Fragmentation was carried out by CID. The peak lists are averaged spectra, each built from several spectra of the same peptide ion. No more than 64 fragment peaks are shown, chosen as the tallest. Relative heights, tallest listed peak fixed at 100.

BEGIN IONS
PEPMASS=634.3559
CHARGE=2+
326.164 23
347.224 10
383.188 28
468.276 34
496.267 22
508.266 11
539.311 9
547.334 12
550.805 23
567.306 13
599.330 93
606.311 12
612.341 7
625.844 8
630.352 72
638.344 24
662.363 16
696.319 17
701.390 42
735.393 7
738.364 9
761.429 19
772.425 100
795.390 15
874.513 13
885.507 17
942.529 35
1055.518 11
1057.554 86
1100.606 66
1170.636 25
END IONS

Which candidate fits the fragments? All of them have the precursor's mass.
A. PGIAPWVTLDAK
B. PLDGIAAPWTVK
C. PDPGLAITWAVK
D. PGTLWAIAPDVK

B, PLDGIAAPWTVK.

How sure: 0.99
Annotated peaks: 326.164 b(3), 347.224 y(3), 383.188 b(4), 468.276 a(5), 496.267 b(5), 539.311 a(6), 567.306 b(6), 612.341 y(5)-H2O, 630.352 y(5), 638.344 b(7), 701.390 y(6), 735.393 b(8), 772.425 y(7), 885.507 y(8), 942.529 y(9), 1057.554 y(10), 1170.636 y(11)